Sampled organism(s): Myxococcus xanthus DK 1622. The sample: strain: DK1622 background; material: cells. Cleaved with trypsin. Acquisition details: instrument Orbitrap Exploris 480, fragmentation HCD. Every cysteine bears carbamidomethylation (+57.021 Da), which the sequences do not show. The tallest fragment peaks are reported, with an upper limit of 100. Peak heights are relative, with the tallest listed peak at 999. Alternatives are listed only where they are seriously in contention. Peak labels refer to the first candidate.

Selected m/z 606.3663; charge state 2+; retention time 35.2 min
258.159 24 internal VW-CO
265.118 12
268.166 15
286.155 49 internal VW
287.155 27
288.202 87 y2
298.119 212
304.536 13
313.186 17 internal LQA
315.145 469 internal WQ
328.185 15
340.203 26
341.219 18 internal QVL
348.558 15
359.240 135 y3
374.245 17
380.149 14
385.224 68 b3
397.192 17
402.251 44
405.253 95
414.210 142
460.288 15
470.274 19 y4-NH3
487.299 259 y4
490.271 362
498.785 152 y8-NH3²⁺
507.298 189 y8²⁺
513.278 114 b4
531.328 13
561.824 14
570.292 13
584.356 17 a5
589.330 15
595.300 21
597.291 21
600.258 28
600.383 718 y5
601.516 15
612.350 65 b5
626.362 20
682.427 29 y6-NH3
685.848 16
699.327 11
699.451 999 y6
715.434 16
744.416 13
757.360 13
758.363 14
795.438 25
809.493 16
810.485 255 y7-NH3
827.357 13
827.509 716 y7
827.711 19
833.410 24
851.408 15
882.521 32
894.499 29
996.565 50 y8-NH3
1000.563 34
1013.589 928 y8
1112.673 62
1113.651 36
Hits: {"VVWQVLQALR": 0.99}
Mods: none; Calculated mass: 1210.7186 Da; Error: -0.5 ppm; Explained intensity: 77%; Backbone bonds with an ion: 7 of 9; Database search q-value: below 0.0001; Organism: Myxococcus xanthus; Stretches of unproven order: L9-R10